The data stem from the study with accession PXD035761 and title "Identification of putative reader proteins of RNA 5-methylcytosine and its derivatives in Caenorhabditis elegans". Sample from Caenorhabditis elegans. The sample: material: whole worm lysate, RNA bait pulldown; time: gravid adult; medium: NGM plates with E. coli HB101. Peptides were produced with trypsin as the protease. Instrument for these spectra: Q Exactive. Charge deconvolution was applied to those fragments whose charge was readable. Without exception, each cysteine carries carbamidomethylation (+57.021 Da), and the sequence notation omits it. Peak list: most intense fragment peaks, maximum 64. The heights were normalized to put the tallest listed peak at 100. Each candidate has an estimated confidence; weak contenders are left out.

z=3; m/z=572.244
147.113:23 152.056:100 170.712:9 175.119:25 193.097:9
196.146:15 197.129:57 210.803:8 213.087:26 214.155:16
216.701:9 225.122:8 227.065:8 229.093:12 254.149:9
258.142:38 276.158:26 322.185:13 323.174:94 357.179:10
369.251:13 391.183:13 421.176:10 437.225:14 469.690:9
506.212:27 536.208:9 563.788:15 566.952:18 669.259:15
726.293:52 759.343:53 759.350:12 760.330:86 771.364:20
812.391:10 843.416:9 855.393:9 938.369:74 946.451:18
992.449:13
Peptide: QLGPHEDPDGYDDEK
Match confidence: 0.90
Modified residues: none | Elemental formula: C72H103N19O30 | Monoisotopic mass: 1713.7118 Da | Matched intensity: 45% | Bonds covered: 6 of 14 | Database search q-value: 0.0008 | Measured neutral mass: 1713.710 Da | Residues whose order the peaks leave open: Q1-D7, P8-D9, G10-Y11
Labelled peaks:
| m/z | ion |
|---|---|
| 147.113 | y1 |
| 213.087 | int. DP |
| 214.155 | a2 |
| 225.122 | b2-NH3 |
| 258.142 | y2-H2O |
| 276.158 | y2 |
| 391.183 | y3 |
| 469.690 | y8 2+ |
| 506.212 | y4 |
| 726.293 | y6 |
| 759.343 | b7-H2O |
| 760.330 | b7-NH3 |
| 938.369 | y8 |